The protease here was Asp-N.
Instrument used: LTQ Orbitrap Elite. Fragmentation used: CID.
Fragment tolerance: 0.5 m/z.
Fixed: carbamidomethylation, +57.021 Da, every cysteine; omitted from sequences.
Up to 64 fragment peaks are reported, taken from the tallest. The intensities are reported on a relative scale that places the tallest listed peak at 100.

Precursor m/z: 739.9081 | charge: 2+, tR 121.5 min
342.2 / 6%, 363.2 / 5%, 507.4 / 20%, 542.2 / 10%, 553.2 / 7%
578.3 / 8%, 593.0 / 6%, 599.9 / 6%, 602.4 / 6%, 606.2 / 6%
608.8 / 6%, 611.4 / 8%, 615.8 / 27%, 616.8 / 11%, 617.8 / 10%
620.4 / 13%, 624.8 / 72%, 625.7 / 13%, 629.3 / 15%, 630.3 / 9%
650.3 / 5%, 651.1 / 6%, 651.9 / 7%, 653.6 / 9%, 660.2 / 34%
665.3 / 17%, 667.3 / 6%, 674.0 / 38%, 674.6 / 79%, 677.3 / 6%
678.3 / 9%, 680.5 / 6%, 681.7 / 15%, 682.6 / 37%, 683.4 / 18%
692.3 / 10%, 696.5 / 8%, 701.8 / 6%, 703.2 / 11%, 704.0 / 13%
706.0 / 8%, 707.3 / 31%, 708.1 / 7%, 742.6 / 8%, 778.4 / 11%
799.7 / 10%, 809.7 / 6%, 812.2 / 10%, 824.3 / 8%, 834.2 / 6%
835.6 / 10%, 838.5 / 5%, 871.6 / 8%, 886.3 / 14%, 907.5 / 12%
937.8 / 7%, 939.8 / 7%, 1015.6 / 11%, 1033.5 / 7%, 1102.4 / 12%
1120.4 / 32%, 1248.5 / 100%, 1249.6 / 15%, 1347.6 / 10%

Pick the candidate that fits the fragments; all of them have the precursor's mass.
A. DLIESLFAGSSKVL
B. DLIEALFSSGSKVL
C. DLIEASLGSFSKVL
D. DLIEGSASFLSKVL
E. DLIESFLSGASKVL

Choice C, DLIEASLGSFSKVL. Matched fragment ions of the b and y series: 9 for A, 13 for B, 17 for C, 11 for D and 9 for E.

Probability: 99%
Interpreted peaks: 542.2 is b5; 611.4 is b6-H2O; 624.8 is b12^2+; 629.3 is b6; 674.6 is b13^2+; 680.5 is y6; 682.6 is y13^2+; 886.3 is b9; 1033.5 is b10; 1102.4 is b11-H2O; 1120.4 is b11; 1248.5 is b12; 1249.6 is b12 isotope; 1347.6 is b13